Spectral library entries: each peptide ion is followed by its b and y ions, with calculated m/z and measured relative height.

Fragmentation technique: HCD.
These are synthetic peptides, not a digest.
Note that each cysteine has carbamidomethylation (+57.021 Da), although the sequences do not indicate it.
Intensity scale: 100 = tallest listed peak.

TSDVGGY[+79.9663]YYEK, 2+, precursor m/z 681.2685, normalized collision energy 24
147.113 ... 3.00 <y1>
189.087 ... 10.00 <b2>
276.155 ... 1.00 <y2>
304.114 ... 37.99 <b3>
403.182 ... 14.00 <b4>
439.219 ... 2.00 <y3>
460.204 ... 3.00 <b5>
480.181 ... 3.00 <y7++>
529.715 ... 5.00 <y8++>
587.229 ... 5.00 <y9++>
602.282 ... 3.00 <y4>
630.745 ... 4.00 <y10++>
845.312 ... 3.00 <y5>
902.333 ... 16.00 <y6>
959.355 ... 100.00 <y7>
1058.423 ... 18.01 <y8>
1173.450 ... 21.00 <y9>
1260.482 ... 2.00 <y10>

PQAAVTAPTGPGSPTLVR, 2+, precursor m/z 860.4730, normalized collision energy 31
175.119 ... 5.00 <y1>
226.119 ... 32.01 <b2>
297.156 ... 34.01 <b3>
368.193 ... 43.99 <b4>
467.261 ... 18.99 <b5>
541.304 ... 4.00 <y11++>
568.309 ... 7.00 <b6>
585.372 ... 5.00 <y5>
639.346 ... 10.00 <b7>
826.478 ... 6.00 <y8>
883.500 ... 7.00 <y9>
984.547 ... 3.00 <y10>
1081.600 ... 100.00 <y11>
1152.637 ... 27.00 <y12>
1253.685 ... 47.00 <y13>
1352.753 ... 12.00 <y14>
1423.790 ... 7.00 <y15>
1494.828 ... 10.00 <y16>

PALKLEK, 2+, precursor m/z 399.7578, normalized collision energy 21
147.113 ... 32.01 <y1>
169.097 ... 58.01 <b2>
276.155 ... 6.00 <y2>
282.181 ... 17.00 <b3>
315.713 ... 3.00 <y5++>
326.705 ... 4.00 <b6++>
351.231 ... 11.00 <y6++>
389.239 ... 16.00 <y3>
410.276 ... 10.00 <b4>
517.334 ... 21.00 <y4>
523.360 ... 8.00 <b5>
630.419 ... 100.00 <y5>
652.403 ... 35.01 <b6>
701.456 ... 93.02 <y6>

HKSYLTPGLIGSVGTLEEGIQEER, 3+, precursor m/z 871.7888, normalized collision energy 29
175.119 ... 24.00 <y1>
304.162 ... 20.00 <y2>
433.204 ... 12.00 <y3>
442.735 ... 12.00 <b8++>
499.277 ... 28.00 <b9++>
555.819 ... 12.00 <b10++>
561.263 ... 20.00 <y4>
584.330 ... 16.00 <b11++>
627.846 ... 12.00 <b12++>
629.341 ... 20.00 <b5>
705.891 ... 8.00 <b14++>
730.388 ... 36.01 <b6>
731.368 ... 64.01 <y6>
860.411 ... 52.00 <y7>
942.489 ... 12.00 <y18++>
989.453 ... 68.02 <y8>
997.547 ... 36.01 <b9>
1102.537 ... 39.99 <y9>
1110.631 ... 16.00 <b10>
1203.585 ... 28.00 <y10>
1260.607 ... 100.00 <y11>
1353.753 ... 8.00 <b13>
1359.675 ... 20.00 <y12>
1503.729 ... 28.00 <y14>

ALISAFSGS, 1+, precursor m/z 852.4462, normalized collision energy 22
185.128 ... 3.00 <b2>
250.103 ... 5.00 <y3>
298.213 ... 9.00 <b3>
385.245 ... 11.00 <b4>
397.172 ... 17.00 <y4>
456.282 ... 52.98 <b5>
468.209 ... 20.00 <y5>
555.241 ... 50.00 <y6>
603.350 ... 100.00 <b6>
668.325 ... 22.00 <y7>
690.382 ... 70.02 <b7>
747.404 ... 29.00 <b8>
781.409 ... 1.00 <y8>

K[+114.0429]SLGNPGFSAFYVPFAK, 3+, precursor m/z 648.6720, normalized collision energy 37
147.113 ... 8.00 <y1>
218.150 ... 18.99 <y2>
330.177 ... 3.00 <b2>
356.193 ... 2.00 <b6++>
365.218 ... 8.00 <y3>
384.704 ... 5.00 <b7++>
443.261 ... 5.00 <b3>
458.238 ... 2.00 <b8++>
462.271 ... 100.00 <y4>
500.283 ... 5.00 <b4>
501.754 ... 1.00 <b9++>
537.272 ... 2.00 <b10++>
561.340 ... 14.00 <y5>
614.326 ... 43.99 <b5>
711.378 ... 1.00 <b6>
724.403 ... 12.00 <y6>
751.377 ... 4.00 <y14++>
768.400 ... 24.00 <b7>
871.471 ... 10.00 <y7>
915.468 ... 2.00 <b8>
942.508 ... 5.00 <y8>
1002.500 ... 1.00 <b9>
1029.540 ... 5.00 <y9>
1073.537 ... 2.00 <b10>

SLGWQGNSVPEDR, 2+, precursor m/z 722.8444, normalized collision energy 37
175.119 ... 33.01 <y1>
201.123 ... 13.00 <b2>
258.145 ... 11.00 <b3>
290.146 ... 23.00 <y2>
419.188 ... 3.00 <y3>
444.224 ... 6.00 <b4>
516.241 ... 100.00 <y4>
572.283 ... 2.00 <b5>
615.310 ... 14.00 <y5>
702.342 ... 16.00 <y6>
816.385 ... 12.00 <y7>
873.406 ... 75.98 <y8>
1001.465 ... 32.01 <y9>
1187.544 ... 3.00 <y10>
1244.565 ... 12.00 <y11>

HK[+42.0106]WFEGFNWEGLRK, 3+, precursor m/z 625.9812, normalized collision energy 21
147.113 ... 7.00 <y1>
308.172 ... 39.99 <b2>
394.724 ... 13.00 <y6++>
451.746 ... 23.00 <y7++>
473.319 ... 33.01 <y4>
487.730 ... 3.00 <b7++>
494.251 ... 4.00 <b3>
525.280 ... 3.00 <y8++>
553.791 ... 20.00 <y9++>
602.362 ... 35.01 <y5>
618.312 ... 4.00 <y10++>
637.791 ... 16.00 <b9++>
641.319 ... 10.00 <b4>
691.846 ... 10.00 <y11++>
702.312 ... 4.00 <b10++>
770.362 ... 17.00 <b5>
784.886 ... 100.00 <y12++>
788.441 ... 21.00 <y6>
827.383 ... 22.00 <b6>
865.415 ... 15.00 <b13++>
869.939 ... 43.99 <y13++>
902.484 ... 12.00 <y7>
974.452 ... 18.99 <b7>
1088.495 ... 26.00 <b8>

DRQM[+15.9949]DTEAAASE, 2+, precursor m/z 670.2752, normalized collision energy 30
148.060 ... 36.01 <y1>
235.092 ... 100.00 <y2>
306.130 ... 13.00 <y3>
377.167 ... 7.00 <y4>
382.156 ... 4.00 <b6++>
446.677 ... 17.00 <b7++>
482.195 ... 58.98 <b8++>
517.714 ... 33.01 <b9++>
553.233 ... 12.00 <b10++>
596.749 ... 6.00 <b11++>
662.256 ... 6.00 <b5>
892.346 ... 20.00 <b7>
963.384 ... 42.99 <b8>
1034.421 ... 54.00 <b9>
1105.458 ... 54.98 <b10>